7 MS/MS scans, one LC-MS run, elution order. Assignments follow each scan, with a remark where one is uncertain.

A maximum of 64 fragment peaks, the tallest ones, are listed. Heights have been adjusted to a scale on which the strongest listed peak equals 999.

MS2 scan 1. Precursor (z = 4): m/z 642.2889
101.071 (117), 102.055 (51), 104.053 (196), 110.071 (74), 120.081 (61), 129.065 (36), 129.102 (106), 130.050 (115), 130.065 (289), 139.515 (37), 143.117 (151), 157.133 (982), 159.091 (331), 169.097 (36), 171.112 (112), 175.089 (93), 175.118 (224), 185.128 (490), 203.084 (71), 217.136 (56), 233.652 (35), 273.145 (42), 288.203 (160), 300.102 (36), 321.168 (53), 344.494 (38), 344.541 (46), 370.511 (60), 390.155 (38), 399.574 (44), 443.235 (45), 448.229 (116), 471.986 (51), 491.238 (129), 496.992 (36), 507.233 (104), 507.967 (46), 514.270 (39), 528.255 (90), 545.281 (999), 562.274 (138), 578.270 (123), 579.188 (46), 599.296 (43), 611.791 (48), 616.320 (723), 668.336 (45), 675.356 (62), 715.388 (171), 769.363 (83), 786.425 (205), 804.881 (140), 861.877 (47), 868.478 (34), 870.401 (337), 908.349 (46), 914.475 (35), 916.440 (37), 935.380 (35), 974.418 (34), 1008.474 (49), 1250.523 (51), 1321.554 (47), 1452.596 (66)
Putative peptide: LGC(gsh)EVTEGKDEWQAVAPSWR
Probability correct: 0.90
Other possibilities: n/a
PTMs: glutathionylation on C3 | Source protein: Phenylalanine--tRNA ligase beta subunit (pheT, Q8XE32) | Residues: 433-452
Ion assignments:
101.071 (117) [imm Q], 102.055 (51) [imm E], 104.053 (196) [?], 110.071 (74) [?], 120.081 (61) [?], 129.065 (36) [?], 129.102 (106) [?], 130.050 (115) [?], 130.065 (289) [?], 139.515 (37) [?], 143.117 (151) [a2], 157.133 (982) [?], 159.091 (331) [imm W], 169.097 (36) [?], 171.112 (112) [b2], 175.089 (93) [?], 175.118 (224) [y1], 185.128 (490) [?], 203.084 (71) [?], 217.136 (56) [?], 233.652 (35) [?], 273.145 (42) [y4²⁺], 288.203 (160) [?], 300.102 (36) [?], 321.168 (53) [?], 344.494 (38) [?], 344.541 (46) [?], 370.511 (60) [?], 390.155 (38) [?], 399.574 (44) [?], 443.235 (45) [?], 448.229 (116) [y3], 471.986 (51) [?], 491.238 (129) [?], 496.992 (36) [?], 507.233 (104) [?], 507.967 (46) [?], 514.270 (39) [?], 528.255 (90) [y4-NH3], 545.281 (999) [y4], 562.274 (138) [?], 578.270 (123) [?], 579.188 (46) [b3], 599.296 (43) [y5-NH3], 611.791 (48) [?], 616.320 (723) [y5], 668.336 (45) [?], 675.356 (62) [?], 715.388 (171) [y6], 769.363 (83) [?], 786.425 (205) [y7], 804.881 (140) [?], 861.877 (47) [?], 868.478 (34) [?], 870.401 (337) [?], 908.349 (46) [b6], 914.475 (35) [y8], 916.440 (37) [?], 935.380 (35) [?], 974.418 (34) [?], 1008.474 (49) [?], 1250.523 (51) [?], 1321.554 (47) [?], 1452.596 (66) [?]

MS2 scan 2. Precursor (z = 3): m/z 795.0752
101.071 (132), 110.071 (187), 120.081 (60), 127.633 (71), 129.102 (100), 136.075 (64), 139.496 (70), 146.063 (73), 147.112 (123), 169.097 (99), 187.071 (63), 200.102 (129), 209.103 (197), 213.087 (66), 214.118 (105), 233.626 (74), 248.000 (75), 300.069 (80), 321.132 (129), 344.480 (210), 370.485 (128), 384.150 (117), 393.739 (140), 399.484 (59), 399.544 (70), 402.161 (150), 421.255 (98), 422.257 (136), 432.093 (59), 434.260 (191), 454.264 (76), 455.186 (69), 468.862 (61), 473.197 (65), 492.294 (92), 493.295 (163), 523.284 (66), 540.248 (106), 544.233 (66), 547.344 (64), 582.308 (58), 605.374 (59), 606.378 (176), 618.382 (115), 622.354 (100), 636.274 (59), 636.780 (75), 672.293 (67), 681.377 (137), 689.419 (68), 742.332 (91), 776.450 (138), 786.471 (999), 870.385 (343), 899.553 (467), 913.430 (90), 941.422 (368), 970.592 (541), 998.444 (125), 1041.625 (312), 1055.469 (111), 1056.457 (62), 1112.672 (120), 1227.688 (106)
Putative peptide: GGGRPDMAQAGGTDAAALPAALTSVK
Probability correct: 0.75
Other possibilities: n/a
Ion assignments:
101.071 (132) [imm Q], 110.071 (187) [?], 120.081 (60) [?], 127.633 (71) [?], 129.102 (100) [y1-H2O], 136.075 (64) [?], 139.496 (70) [?], 146.063 (73) [?], 147.112 (123) [y1], 169.097 (99) [internal PA], 187.071 (63) [internal DA], 200.102 (129) [internal AQ], 209.103 (197) [?], 213.087 (66) [internal PD], 214.118 (105) [internal AAA], 233.626 (74) [?], 248.000 (75) [?], 300.069 (80) [?], 321.132 (129) [?], 344.480 (210) [?], 370.485 (128) [?], 384.150 (117) [?], 393.739 (140) [y8²⁺], 399.484 (59) [?], 399.544 (70) [?], 402.161 (150) [?], 421.255 (98) [?], 422.257 (136) [?], 432.093 (59) [?], 434.260 (191) [y4], 454.264 (76) [internal PAALT], 455.186 (69) [?], 468.862 (61) [?], 473.197 (65) [?], 492.294 (92) [?], 493.295 (163) [?], 523.284 (66) [?], 540.248 (106) [b6], 544.233 (66) [?], 547.344 (64) [y5], 582.308 (58) [?], 605.374 (59) [?], 606.378 (176) [?], 618.382 (115) [y6], 622.354 (100) [?], 636.274 (59) [b14²⁺], 636.780 (75) [b14²⁺ M+1], 672.293 (67) [?], 681.377 (137) [?], 689.419 (68) [y7], 742.332 (91) [b8], 776.450 (138) [?], 786.471 (999) [y8], 870.385 (343) [b9], 899.553 (467) [y9], 913.430 (90) [a10], 941.422 (368) [b10], 970.592 (541) [y10], 998.444 (125) [b11], 1041.625 (312) [y11], 1055.469 (111) [b12], 1056.457 (62) [?], 1112.672 (120) [y12], 1227.688 (106) [y13]

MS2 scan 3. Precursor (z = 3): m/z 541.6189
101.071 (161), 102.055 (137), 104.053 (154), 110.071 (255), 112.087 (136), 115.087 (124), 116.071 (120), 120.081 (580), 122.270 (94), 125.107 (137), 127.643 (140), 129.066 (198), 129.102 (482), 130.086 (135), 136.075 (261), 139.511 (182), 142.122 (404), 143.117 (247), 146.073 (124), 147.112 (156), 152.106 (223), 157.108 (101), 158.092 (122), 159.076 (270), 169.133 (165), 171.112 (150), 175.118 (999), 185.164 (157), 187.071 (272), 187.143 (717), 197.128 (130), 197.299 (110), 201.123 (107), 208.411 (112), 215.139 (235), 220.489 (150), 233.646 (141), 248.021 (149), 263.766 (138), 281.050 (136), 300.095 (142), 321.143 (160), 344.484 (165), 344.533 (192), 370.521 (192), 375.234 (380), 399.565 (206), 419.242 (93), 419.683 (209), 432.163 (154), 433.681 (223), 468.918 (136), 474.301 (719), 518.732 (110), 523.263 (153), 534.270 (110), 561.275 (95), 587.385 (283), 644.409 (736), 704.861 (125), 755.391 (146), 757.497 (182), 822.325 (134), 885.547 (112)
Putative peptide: LTGLEGEQLGIVSLR with a calcium ion in place of two protons (+37.947 Da) (unlocalised)
Probability correct: 0.90
Other possibilities: n/a
Source protein: Translation initiation factor IF-3 (infC, P0A709) | Residues: 26-40
Ion assignments:
101.071 (161) [imm Q], 102.055 (137) [imm E], 104.053 (154) [?], 110.071 (255) [?], 112.087 (136) [imm R-NH3], 115.087 (124) [?], 116.071 (120) [?], 120.081 (580) [?], 122.270 (94) [?], 125.107 (137) [?], 127.643 (140) [?], 129.066 (198) [?], 129.102 (482) [?], 130.086 (135) [?], 136.075 (261) [?], 139.511 (182) [?], 142.122 (404) [?], 143.117 (247) [?], 146.073 (124) [?], 147.112 (156) [?], 152.106 (223) [?], 157.108 (101) [y1-H2O], 158.092 (122) [y1-NH3], 159.076 (270) [?], 169.133 (165) [?], 171.112 (150) [?], 175.118 (999) [y1], 185.164 (157) [?], 187.071 (272) [?], 187.143 (717) [a2], 197.128 (130) [b2-H2O], 197.299 (110) [?], 201.123 (107) [?], 208.411 (112) [?], 215.139 (235) [b2], 220.489 (150) [?], 233.646 (141) [?], 248.021 (149) [?], 263.766 (138) [?], 281.050 (136) [?], 300.095 (142) [?], 321.143 (160) [?], 344.484 (165) [?], 344.533 (192) [?], 370.521 (192) [?], 375.234 (380) [y3], 399.565 (206) [?], 419.242 (93) [?], 419.683 (209) [?], 432.163 (154) [?], 433.681 (223) [?], 468.918 (136) [?], 474.301 (719) [y4], 518.732 (110) [?], 523.263 (153) [?], 534.270 (110) [?], 561.275 (95) [?], 587.385 (283) [y5], 644.409 (736) [y6], 704.861 (125) [y13²⁺], 755.391 (146) [y14²⁺], 757.497 (182) [y7], 822.325 (134) [?], 885.547 (112) [y8]

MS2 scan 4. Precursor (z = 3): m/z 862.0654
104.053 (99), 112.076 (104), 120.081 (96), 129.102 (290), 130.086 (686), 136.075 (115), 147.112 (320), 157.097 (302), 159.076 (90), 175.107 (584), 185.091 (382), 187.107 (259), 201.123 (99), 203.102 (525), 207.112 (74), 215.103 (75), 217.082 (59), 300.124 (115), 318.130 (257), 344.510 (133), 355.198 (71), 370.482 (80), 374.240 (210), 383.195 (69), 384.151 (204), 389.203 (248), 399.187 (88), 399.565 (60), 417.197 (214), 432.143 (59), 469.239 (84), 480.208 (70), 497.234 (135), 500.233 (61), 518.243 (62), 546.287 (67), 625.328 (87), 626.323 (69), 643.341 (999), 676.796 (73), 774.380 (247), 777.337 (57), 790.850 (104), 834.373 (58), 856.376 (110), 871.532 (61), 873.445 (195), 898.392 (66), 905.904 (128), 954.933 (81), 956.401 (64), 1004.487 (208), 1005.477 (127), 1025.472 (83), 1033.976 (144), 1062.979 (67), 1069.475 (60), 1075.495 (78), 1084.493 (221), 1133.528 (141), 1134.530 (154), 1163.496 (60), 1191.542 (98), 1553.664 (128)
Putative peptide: TTDVTGTIELPEGVEMVMPGDNIK plus a calcium ion in place of two protons (+37.947 Da), site not determined
Probability correct: 0.90
Other possibilities: n/a
Source protein: Elongation factor Tu (tufA, P0A6N3) | Residues: 335-358
Ion assignments:
104.053 (99) [imm M], 112.076 (104) [?], 120.081 (96) [?], 129.102 (290) [y1-H2O], 130.086 (686) [y1-NH3], 136.075 (115) [?], 147.112 (320) [y1], 157.097 (302) [internal GV], 159.076 (90) [internal TG], 175.107 (584) [a2], 185.091 (382) [b2-H2O], 187.107 (259) [internal DV-CO], 201.123 (99) [internal VT], 203.102 (525) [b2], 207.112 (74) [?], 215.103 (75) [internal DV], 217.082 (59) [internal TD], 300.124 (115) [b3-H2O], 318.130 (257) [b3], 344.510 (133) [?], 355.198 (71) [?], 370.482 (80) [?], 374.240 (210) [y3], 383.195 (69) [?], 384.151 (204) [internal PGDN], 389.203 (248) [a4], 399.187 (88) [b4-H2O], 399.565 (60) [?], 417.197 (214) [b4], 432.143 (59) [?], 469.239 (84) [?], 480.208 (70) [?], 497.234 (135) [internal PGDNI], 500.233 (61) [b5-H2O], 518.243 (62) [b5], 546.287 (67) [y5], 625.328 (87) [y6-H2O], 626.323 (69) [y6-NH3], 643.341 (999) [y6], 676.796 (73) [?], 774.380 (247) [y7], 777.337 (57) [?], 790.850 (104) [?], 834.373 (58) [?], 856.376 (110) [parent-NH3³⁺], 871.532 (61) [?], 873.445 (195) [y8], 898.392 (66) [y16²⁺], 905.904 (128) [?], 954.933 (81) [y17²⁺], 956.401 (64) [b9], 1004.487 (208) [y9], 1005.477 (127) [y18²⁺], 1025.472 (83) [y19-NH3²⁺], 1033.976 (144) [y19²⁺], 1062.979 (67) [?], 1069.475 (60) [b10], 1075.495 (78) [y20-H2O²⁺], 1084.493 (221) [y20²⁺], 1133.528 (141) [y10], 1134.530 (154) [y10 M+1], 1163.496 (60) [?], 1191.542 (98) [y22²⁺], 1553.664 (128) [?]

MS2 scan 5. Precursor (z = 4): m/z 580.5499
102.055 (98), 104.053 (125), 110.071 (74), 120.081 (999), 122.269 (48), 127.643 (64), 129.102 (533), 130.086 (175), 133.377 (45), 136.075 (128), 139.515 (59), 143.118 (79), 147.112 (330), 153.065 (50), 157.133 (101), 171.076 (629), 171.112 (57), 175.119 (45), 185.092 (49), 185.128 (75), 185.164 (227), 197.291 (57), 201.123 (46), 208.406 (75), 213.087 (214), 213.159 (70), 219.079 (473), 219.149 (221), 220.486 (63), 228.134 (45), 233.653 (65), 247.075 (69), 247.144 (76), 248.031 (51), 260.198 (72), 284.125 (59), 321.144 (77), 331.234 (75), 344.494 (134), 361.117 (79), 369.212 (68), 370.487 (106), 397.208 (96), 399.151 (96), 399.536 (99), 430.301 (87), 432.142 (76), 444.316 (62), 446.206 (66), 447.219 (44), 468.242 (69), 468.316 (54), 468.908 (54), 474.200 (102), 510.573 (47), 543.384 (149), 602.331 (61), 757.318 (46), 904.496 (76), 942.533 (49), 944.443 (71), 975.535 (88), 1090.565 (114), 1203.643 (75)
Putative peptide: DMGGLPDALFVIDAGHEHIAIK
Probability correct: 0.75
Other possibilities: n/a
Ion assignments:
102.055 (98) [imm E], 104.053 (125) [imm M], 110.071 (74) [imm H], 120.081 (999) [imm F], 122.269 (48) [?], 127.643 (64) [?], 129.102 (533) [y1-H2O], 130.086 (175) [y1-NH3], 133.377 (45) [?], 136.075 (128) [?], 139.515 (59) [?], 143.118 (79) [?], 147.112 (330) [y1], 153.065 (50) [?], 157.133 (101) [?], 171.076 (629) [?], 171.112 (57) [?], 175.119 (45) [?], 185.092 (49) [?], 185.128 (75) [?], 185.164 (227) [?], 197.291 (57) [?], 201.123 (46) [?], 208.406 (75) [?], 213.087 (214) [?], 213.159 (70) [?], 219.079 (473) [a2], 219.149 (221) [?], 220.486 (63) [?], 228.134 (45) [internal GGL], 233.653 (65) [?], 247.075 (69) [b2], 247.144 (76) [?], 248.031 (51) [?], 260.198 (72) [y2], 284.125 (59) [internal PDA], 321.144 (77) [?], 331.234 (75) [y3], 344.494 (134) [?], 361.117 (79) [b4], 369.212 (68) [?], 370.487 (106) [?], 397.208 (96) [internal LPDA], 399.151 (96) [?], 399.536 (99) [?], 430.301 (87) [?], 432.142 (76) [?], 444.316 (62) [y4], 446.206 (66) [a5], 447.219 (44) [?], 468.242 (69) [?], 468.316 (54) [?], 468.908 (54) [?], 474.200 (102) [b5], 510.573 (47) [?], 543.384 (149) [?], 602.331 (61) [y11²⁺], 757.318 (46) [b8], 904.496 (76) [y8], 942.533 (49) [?], 944.443 (71) [?], 975.535 (88) [y9], 1090.565 (114) [y10], 1203.643 (75) [y11]

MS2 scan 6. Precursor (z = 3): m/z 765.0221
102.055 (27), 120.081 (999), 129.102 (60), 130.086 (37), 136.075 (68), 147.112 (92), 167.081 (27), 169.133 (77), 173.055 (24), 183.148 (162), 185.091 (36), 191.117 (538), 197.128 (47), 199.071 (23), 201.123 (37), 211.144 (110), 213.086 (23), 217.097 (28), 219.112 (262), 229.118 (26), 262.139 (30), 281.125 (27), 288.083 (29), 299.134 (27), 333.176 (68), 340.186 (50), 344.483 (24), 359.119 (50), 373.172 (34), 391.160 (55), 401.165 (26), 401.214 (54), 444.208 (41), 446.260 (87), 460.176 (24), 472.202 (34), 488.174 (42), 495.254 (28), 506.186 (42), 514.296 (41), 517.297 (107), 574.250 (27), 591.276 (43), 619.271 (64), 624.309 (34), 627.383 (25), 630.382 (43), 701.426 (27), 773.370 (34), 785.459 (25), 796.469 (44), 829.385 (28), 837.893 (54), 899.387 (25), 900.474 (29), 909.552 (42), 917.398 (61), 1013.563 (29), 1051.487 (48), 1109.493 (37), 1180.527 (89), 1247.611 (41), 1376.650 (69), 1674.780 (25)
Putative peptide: FAGDDLPSNPVAC(gsh)ALAIADK
Probability correct: 0.90
Other possibilities: n/a
PTMs: glutathionylation on C13 | Source protein: Glycine--tRNA ligase beta subunit (glyS, P67031) | Residues: 438-457
Ion assignments:
102.055 (27) [?], 120.081 (999) [imm F], 129.102 (60) [y1-H2O], 130.086 (37) [y1-NH3], 136.075 (68) [?], 147.112 (92) [y1], 167.081 (27) [internal PS-H2O], 169.133 (77) [internal PV-CO], 173.055 (24) [internal GD], 183.148 (162) [internal LP-CO], 185.091 (36) [internal PS], 191.117 (538) [a2], 197.128 (47) [internal PV], 199.071 (23) [?], 201.123 (37) [internal DL-CO], 211.144 (110) [internal LP], 213.086 (23) [?], 217.097 (28) [?], 219.112 (262) [b2], 229.118 (26) [internal DL], 262.139 (30) [y2], 281.125 (27) [internal PSN-H2O], 288.083 (29) [internal GDD], 299.134 (27) [internal PSN], 333.176 (68) [y3], 340.186 (50) [?], 344.483 (24) [?], 359.119 (50) [internal AGDD], 373.172 (34) [?], 391.160 (55) [b4], 401.165 (26) [internal GDDL], 401.214 (54) [?], 444.208 (41) [?], 446.260 (87) [y4], 460.176 (24) [?], 472.202 (34) [?], 488.174 (42) [b5-H2O], 495.254 (28) [internal PSNPV], 506.186 (42) [b5], 514.296 (41) [?], 517.297 (107) [y5], 574.250 (27) [?], 591.276 (43) [a6], 619.271 (64) [b6], 624.309 (34) [?], 627.383 (25) [?], 630.382 (43) [y6], 701.426 (27) [?], 773.370 (34) [?], 785.459 (25) [?], 796.469 (44) [?], 829.385 (28) [y14-NH3²⁺], 837.893 (54) [y14²⁺], 899.387 (25) [b9-H2O], 900.474 (29) [?], 909.552 (42) [?], 917.398 (61) [b9], 1013.563 (29) [?], 1051.487 (48) [?], 1109.493 (37) [y8], 1180.527 (89) [y9], 1247.611 (41) [?], 1376.650 (69) [y11], 1674.780 (25) [y14]

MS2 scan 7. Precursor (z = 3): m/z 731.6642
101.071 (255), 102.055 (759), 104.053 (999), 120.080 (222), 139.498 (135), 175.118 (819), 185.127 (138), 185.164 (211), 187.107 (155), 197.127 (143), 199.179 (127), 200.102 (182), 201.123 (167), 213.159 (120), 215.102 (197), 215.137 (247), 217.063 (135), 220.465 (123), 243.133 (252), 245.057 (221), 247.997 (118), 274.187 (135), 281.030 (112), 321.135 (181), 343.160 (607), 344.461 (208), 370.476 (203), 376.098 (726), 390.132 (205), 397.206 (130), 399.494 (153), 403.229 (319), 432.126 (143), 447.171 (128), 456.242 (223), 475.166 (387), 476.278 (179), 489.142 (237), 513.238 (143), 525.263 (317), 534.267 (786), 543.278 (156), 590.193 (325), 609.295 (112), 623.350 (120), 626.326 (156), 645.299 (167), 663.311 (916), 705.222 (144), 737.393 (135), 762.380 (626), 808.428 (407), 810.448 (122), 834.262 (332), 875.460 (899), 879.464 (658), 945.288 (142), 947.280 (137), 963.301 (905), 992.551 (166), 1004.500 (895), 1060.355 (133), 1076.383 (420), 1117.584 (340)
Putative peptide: (+26)-CDMVDDEELLELVEMEVR
Probability correct: 0.85
Other possibilities: n/a
PTMs: an acetaldehyde adduct on the N-terminus | Source protein: Elongation factor Tu (tufA, P0A6N3) | Residues: 138-155
Ion assignments:
101.071 (255) [?], 102.055 (759) [imm E], 104.053 (999) [imm M], 120.080 (222) [?], 139.498 (135) [?], 175.118 (819) [y1], 185.127 (138) [?], 185.164 (211) [internal LV-CO], 187.107 (155) [internal VD-CO], 197.127 (143) [?], 199.179 (127) [?], 200.102 (182) [?], 201.123 (167) [?], 213.159 (120) [internal LV], 215.102 (197) [internal VD], 215.137 (247) [internal EL-CO], 217.063 (135) [a2], 220.465 (123) [?], 243.133 (252) [internal EL], 245.057 (221) [b2], 247.997 (118) [?], 274.187 (135) [y2], 281.030 (112) [?], 321.135 (181) [?], 343.160 (607) [?], 344.461 (208) [?], 370.476 (203) [?], 376.098 (726) [b3], 390.132 (205) [internal EME], 397.206 (130) [?], 399.494 (153) [?], 403.229 (319) [y3], 432.126 (143) [?], 447.171 (128) [a4], 456.242 (223) [?], 475.166 (387) [b4], 476.278 (179) [?], 489.142 (237) [internal DDEE], 513.238 (143) [?], 525.263 (317) [?], 534.267 (786) [y4], 543.278 (156) [?], 590.193 (325) [b5], 609.295 (112) [?], 623.350 (120) [?], 626.326 (156) [?], 645.299 (167) [y5-H2O], 663.311 (916) [y5], 705.222 (144) [b6], 737.393 (135) [?], 762.380 (626) [y6], 808.428 (407) [?], 810.448 (122) [?], 834.262 (332) [b7], 875.460 (899) [y7], 879.464 (658) [?], 945.288 (142) [b8-H2O], 947.280 (137) [?], 963.301 (905) [b8], 992.551 (166) [?], 1004.500 (895) [y8], 1060.355 (133) [?], 1076.383 (420) [b9], 1117.584 (340) [y9]

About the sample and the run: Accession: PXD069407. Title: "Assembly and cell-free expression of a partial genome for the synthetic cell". A multicistronic plasmid carrying several genes relevant to a synthetic cell, forming a partial minimal genome, was expressed in the recombinant PURE cell-free system. Recorded for this sample: material: cell-free expression reaction (PURE system); time: 16 h at 37 °C; extract: tryptic digest. Digested with trypsin. The instrument was Q Exactive.